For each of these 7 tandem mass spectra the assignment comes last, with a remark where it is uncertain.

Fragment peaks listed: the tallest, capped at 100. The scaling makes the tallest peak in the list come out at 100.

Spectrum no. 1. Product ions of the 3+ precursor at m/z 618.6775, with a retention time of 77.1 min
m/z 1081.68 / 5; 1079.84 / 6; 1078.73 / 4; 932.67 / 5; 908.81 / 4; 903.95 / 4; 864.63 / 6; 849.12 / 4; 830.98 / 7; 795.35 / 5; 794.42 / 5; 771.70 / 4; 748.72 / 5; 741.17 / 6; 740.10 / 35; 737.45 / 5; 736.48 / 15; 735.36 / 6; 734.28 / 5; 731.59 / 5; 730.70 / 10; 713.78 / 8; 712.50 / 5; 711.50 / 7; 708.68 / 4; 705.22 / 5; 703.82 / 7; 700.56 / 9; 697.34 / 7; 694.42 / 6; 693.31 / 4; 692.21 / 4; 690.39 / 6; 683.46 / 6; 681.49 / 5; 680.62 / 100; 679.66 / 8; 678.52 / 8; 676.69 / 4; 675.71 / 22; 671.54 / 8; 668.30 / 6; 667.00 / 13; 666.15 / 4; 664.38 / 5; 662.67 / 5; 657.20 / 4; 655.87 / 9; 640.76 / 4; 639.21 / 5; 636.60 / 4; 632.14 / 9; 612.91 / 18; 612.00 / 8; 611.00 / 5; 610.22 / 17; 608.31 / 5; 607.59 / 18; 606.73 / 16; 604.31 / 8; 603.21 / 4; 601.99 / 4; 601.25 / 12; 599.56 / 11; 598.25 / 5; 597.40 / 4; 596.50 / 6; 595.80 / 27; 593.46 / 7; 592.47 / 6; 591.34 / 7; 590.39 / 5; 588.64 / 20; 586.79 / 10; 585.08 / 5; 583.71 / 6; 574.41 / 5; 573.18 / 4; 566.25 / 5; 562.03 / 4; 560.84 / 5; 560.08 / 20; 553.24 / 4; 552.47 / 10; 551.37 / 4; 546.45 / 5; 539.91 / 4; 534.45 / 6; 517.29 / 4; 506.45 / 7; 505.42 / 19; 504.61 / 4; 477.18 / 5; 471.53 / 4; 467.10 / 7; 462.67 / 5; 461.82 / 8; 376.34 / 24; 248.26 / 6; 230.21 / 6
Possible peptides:
1) K(tmt)LQAFDWGSSEK(tmt) | moderate, 80%
2) (tmt)-KLQAFDWGSSEK(tmt) | very low, 10%
Fragment assignments, taking the likeliest candidate:
- 376.34: y1
- 461.82: y6++
- 471.53: b2
- 505.42: y2
- 506.45: y2 isotope
- 560.08: b7++
- 588.64: b8++
- 599.56: b3
- 612.91: precursor-H2O+++
- 632.14: b9++
- 675.71: b10++
- 679.66: y4
- 736.48: y5
- 737.45: y5 isotope
- 740.10: b11++
- 932.67: b6

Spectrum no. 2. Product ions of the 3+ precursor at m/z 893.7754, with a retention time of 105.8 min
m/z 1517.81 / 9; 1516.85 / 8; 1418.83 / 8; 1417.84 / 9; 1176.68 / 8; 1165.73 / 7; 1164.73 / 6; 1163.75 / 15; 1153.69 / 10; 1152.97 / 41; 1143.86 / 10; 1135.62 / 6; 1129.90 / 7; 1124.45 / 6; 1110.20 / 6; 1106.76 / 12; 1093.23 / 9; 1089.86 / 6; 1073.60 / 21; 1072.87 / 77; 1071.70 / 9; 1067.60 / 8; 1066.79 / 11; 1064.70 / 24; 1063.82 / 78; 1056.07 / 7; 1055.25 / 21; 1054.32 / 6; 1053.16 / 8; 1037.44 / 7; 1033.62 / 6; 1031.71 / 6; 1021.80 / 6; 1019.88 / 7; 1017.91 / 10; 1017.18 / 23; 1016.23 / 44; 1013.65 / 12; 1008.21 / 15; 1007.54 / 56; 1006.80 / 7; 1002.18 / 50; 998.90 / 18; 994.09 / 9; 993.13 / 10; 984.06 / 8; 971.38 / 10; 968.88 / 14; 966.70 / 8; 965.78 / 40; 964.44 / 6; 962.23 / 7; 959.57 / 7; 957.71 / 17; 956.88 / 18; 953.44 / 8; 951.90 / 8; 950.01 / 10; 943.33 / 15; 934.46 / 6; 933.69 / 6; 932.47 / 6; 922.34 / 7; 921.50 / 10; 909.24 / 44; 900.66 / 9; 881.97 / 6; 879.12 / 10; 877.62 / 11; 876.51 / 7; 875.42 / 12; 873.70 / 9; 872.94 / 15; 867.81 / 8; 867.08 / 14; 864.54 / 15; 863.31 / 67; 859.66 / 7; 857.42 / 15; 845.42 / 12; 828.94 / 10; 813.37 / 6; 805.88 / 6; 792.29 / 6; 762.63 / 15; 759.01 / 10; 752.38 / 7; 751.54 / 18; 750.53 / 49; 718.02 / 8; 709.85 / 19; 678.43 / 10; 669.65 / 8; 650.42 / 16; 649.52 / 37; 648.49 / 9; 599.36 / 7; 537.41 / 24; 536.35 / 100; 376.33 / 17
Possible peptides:
1) AYWQVHM(ox)DQLEVGNELTLC(cam)K(tmt) | high, 90%
2) AYW(ox)QVHMDQLEVGNELTLC(cam)K(tmt) | very low, 5%
Fragment assignments, taking the likeliest candidate:
- 376.33: y1
- 536.35: y2
- 537.41: y2 isotope
- 648.49: b5
- 649.52: y3
- 650.42: y3 isotope
- 750.53: y4
- 751.54: y4 isotope
- 759.01: b12++
- 909.24: b15++
- 932.47: b7
- 965.78: b16++
- 1016.23: b17++
- 1063.82: b18-H2O++
- 1072.87: b18++
- 1106.76: y7
- 1152.97: b19++
- 1163.75: y8
- 1164.73: y8 isotope
- 1516.85: b12
- 1517.81: b12 isotope

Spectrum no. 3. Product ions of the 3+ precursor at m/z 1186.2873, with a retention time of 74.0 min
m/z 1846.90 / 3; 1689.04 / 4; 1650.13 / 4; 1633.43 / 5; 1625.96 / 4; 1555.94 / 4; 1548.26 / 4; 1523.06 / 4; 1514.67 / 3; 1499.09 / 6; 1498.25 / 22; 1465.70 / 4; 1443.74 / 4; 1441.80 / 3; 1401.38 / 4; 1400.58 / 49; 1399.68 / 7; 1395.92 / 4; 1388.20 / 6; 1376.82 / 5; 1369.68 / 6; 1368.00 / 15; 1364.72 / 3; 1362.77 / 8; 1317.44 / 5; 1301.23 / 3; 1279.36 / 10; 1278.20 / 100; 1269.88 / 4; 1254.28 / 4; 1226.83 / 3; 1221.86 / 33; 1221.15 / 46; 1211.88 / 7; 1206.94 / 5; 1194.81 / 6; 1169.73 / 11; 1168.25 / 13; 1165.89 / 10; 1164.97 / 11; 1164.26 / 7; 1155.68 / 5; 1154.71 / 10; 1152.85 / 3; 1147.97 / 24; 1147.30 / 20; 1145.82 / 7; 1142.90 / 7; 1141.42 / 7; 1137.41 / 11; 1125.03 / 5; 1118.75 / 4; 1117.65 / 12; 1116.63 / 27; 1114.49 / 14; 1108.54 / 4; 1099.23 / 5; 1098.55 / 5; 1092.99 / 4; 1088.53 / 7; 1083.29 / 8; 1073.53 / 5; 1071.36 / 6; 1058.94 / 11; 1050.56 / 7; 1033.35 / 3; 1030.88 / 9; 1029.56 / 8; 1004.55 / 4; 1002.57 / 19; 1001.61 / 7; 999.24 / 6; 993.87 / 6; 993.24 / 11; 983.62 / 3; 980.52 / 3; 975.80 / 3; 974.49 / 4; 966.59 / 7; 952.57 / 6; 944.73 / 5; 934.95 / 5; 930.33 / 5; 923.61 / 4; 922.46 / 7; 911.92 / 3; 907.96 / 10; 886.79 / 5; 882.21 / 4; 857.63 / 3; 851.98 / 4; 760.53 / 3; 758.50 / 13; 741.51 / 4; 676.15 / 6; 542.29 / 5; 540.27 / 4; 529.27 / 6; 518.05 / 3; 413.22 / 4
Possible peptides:
1) (tmt)-K(tmt)K(tmt)PSEGEEEAASAGGPQVNPM(ox)PVTDEVV at M+1 | moderate, 65%
2) (tmt)-K(tmt)K(tmt)PSEGEEEAASAGGPQ(deam)VNPM(ox)PVTDEVV | very low, 25%
Fragment assignments, taking the likeliest candidate:
- 758.50: y7
- 944.73: b2
- 1002.57: y9
- 1058.94: b15++
- 1116.63: y10
- 1117.65: y10 isotope
- 1147.30: b27+++
- 1221.15: b18++
- 1498.25: b23++
- 1555.94: b8-NH3
- 1625.96: y16

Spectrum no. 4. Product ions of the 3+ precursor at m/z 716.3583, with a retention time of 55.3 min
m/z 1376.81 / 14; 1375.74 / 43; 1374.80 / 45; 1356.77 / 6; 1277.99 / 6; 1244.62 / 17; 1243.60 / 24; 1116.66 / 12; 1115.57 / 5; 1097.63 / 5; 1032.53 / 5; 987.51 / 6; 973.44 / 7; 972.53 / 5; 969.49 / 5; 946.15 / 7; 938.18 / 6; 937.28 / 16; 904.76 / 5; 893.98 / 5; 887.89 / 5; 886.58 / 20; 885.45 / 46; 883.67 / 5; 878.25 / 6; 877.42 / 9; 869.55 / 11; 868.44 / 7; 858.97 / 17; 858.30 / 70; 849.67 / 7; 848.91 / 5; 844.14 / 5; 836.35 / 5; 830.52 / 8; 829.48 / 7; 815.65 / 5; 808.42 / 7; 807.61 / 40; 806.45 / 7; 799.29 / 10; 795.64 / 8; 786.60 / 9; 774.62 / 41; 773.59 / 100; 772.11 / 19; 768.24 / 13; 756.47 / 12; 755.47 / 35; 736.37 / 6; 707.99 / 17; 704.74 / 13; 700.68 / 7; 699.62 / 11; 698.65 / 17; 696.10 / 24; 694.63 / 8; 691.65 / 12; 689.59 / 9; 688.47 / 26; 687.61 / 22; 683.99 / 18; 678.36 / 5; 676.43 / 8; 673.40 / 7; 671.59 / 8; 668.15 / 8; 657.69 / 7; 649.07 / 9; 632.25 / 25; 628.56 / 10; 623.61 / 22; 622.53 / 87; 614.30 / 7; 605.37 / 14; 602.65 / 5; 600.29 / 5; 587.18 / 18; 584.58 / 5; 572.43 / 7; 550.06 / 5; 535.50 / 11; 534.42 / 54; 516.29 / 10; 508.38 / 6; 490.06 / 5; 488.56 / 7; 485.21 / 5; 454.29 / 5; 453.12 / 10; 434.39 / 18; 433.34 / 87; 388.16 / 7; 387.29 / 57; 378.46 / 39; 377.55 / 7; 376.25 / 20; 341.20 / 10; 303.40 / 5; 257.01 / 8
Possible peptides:
1) NAASQQDAVTEGAMPAATGK(tmt) | very high, 99%
Fragment assignments:
- 376.25: y1
- 387.29: y6++
- 433.34: y2
- 434.39: y2 isotope
- 534.42: y3
- 535.50: y3 isotope
- 587.18: b12++
- 600.29: b6
- 605.37: y4
- 622.53: b13++
- 632.25: y11++
- 676.43: y5
- 707.99: y13-H2O++
- 736.37: b15++
- 755.47: y6-H2O
- 772.11: b16++
- 773.59: y6
- 807.61: b17++
- 848.91: b18-H2O++
- 858.30: b18++
- 868.44: b9-NH3
- 877.42: b19-H2O++
- 885.45: b9
- 946.15: y17++
- 969.49: b10-NH3
- 1032.53: y9
- 1115.57: b11
- 1243.60: b13
- 1244.62: b13 isotope

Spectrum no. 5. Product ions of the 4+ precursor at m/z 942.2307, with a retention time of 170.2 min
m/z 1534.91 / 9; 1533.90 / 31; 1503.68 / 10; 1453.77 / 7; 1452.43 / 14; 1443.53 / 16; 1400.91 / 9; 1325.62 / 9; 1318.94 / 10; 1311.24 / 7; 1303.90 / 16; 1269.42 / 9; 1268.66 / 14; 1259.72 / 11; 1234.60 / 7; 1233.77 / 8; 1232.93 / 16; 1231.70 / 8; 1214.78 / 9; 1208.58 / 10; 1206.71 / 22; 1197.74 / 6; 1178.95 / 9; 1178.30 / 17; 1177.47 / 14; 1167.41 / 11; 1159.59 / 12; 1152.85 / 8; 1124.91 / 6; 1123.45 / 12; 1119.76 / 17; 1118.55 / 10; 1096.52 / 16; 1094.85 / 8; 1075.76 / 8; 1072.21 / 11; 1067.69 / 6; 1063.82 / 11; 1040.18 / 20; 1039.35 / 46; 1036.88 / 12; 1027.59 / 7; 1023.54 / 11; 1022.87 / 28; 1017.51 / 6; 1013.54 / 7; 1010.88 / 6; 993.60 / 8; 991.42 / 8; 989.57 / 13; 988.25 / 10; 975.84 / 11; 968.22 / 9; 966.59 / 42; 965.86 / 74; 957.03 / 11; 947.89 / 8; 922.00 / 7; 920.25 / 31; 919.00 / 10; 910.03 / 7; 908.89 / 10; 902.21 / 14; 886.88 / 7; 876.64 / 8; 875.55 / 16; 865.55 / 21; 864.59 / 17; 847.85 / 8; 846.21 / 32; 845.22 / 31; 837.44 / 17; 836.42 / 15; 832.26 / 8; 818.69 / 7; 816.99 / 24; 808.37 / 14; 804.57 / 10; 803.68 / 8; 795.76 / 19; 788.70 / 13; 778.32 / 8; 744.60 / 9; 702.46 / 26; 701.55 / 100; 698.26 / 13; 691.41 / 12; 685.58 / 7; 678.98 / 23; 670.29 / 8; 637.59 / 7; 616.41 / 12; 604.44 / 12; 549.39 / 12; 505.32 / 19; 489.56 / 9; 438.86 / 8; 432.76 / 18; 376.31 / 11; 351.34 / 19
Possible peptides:
1) (tmt)-AFAGDIANQ(deam)LATDAVQIFGGYGFNTEYPVEK(tmt) | low, 60%
2) (tmt)-AFAGDIAN(deam)QLATDAVQIFGGYGFNTEYPVEK(tmt) | very low, 35%
Fragment assignments, taking the likeliest candidate:
- 351.34: y4++
- 376.31: y1
- 505.32: y2
- 604.44: y3
- 691.41: b5
- 701.55: y4
- 702.46: y4 isotope
- 788.70: y11++
- 804.57: b6
- 816.99: y12++
- 845.22: b15++
- 864.59: y5
- 875.55: b7
- 876.64: b7 isotope
- 965.86: b17++
- 966.59: y15-H2O++
- 975.84: y15++
- 989.57: b8
- 993.60: y6
- 1039.35: b18++
- 1067.69: b19++
- 1094.85: y7
- 1096.52: b20++
- 1118.55: b9
- 1124.91: y18++
- 1208.58: y8
- 1214.78: b10-NH3
- 1231.70: b10
- 1232.93: y20++

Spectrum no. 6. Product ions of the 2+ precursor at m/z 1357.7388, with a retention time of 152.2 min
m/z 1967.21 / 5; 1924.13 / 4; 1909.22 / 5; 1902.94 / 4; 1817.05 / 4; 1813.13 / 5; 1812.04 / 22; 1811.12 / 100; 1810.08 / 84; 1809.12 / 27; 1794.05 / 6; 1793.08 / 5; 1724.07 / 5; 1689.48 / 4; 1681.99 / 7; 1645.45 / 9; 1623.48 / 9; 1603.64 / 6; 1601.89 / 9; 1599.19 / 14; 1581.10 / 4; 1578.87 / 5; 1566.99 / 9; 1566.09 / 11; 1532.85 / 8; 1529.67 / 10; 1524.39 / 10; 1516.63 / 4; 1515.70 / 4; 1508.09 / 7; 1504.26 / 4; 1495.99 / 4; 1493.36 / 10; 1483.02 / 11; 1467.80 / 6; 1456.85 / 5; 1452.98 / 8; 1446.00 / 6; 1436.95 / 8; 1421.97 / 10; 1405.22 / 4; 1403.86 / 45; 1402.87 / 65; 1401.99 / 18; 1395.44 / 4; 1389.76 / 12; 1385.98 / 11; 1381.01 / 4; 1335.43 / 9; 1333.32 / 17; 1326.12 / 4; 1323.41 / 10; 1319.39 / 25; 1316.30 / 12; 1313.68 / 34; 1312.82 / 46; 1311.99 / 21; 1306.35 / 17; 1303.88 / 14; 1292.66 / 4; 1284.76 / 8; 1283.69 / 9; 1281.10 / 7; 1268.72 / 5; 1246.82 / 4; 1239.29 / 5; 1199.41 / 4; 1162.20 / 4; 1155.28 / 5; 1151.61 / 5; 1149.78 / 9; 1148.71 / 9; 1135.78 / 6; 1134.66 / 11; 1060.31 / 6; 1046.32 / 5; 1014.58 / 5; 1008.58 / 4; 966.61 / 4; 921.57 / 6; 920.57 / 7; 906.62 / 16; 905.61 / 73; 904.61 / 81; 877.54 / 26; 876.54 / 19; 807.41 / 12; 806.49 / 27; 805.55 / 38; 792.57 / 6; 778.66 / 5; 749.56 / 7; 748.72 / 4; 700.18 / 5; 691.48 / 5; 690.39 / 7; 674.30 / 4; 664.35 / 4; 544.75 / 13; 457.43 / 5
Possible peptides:
1) (tmt)-VQSFGGVPFYPGITLETWQ(deam)K(tmt) at M+1 | low, 45%
Fragment assignments:
- 457.43: b2
- 792.57: y4
- 805.55: b6
- 876.54: a7
- 904.61: b7
- 921.57: y5
- 1148.71: b9
- 1402.87: y10
- 1403.86: y10 isotope
- 1566.09: y11
- 1566.99: y11 isotope
- 1578.87: b13
- 1810.08: y13
- 1811.12: y13 isotope
- 1909.22: y14

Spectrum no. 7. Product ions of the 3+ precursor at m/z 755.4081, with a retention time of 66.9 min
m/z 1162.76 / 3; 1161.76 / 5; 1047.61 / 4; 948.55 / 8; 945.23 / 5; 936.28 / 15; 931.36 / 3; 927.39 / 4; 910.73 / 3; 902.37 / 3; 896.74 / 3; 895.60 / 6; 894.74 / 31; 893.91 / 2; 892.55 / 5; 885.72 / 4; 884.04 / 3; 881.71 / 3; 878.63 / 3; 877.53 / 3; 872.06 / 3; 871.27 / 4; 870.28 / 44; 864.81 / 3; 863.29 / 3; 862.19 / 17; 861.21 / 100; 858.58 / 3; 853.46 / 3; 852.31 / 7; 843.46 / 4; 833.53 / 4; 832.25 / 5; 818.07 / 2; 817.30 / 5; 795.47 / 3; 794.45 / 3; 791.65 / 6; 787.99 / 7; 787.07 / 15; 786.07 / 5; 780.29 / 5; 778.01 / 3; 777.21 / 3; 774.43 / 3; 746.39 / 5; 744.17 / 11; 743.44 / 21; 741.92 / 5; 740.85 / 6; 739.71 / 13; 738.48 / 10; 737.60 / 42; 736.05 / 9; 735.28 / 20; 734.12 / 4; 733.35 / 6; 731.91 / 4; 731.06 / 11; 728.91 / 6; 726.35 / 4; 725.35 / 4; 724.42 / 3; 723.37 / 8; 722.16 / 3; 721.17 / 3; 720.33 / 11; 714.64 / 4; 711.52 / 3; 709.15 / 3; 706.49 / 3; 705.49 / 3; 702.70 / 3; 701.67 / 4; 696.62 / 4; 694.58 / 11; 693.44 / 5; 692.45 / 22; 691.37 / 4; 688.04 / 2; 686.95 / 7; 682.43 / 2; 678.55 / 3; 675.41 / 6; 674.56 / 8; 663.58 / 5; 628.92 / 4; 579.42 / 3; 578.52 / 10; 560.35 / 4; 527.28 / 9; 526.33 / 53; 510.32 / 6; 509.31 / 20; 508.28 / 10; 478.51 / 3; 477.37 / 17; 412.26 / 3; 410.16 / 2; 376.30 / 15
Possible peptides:
1) NSGPAVPAPTPEGVQAVNTTK(tmt) | high, 90%
Fragment assignments:
- 376.30: y1
- 477.37: y2
- 478.51: y2 isotope
- 508.28: b6-H2O
- 509.31: b6-NH3
- 510.32: b6-NH3 isotope
- 526.33: b6
- 527.28: b6 isotope
- 578.52: y3
- 686.95: y11++
- 692.45: y4
- 693.44: y4 isotope
- 737.60: y12++ or b16++
- 787.07: b17++
- 861.21: y15-H2O++
- 870.28: y15++
- 892.55: b10
- 894.74: b19++
- 936.28: b20-H2O++

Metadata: This sample is of Mus musculus origin. Experimental condition: strain: RAW 264.7; material: macrophage cells; extract: streptavidin enrichment of probe-crosslinked proteins. The peptides come from proteins digested with trypsin. Peptide fragmentation: CID. Low-resolution MS/MS; allow 0.5 m/z on fragment masses.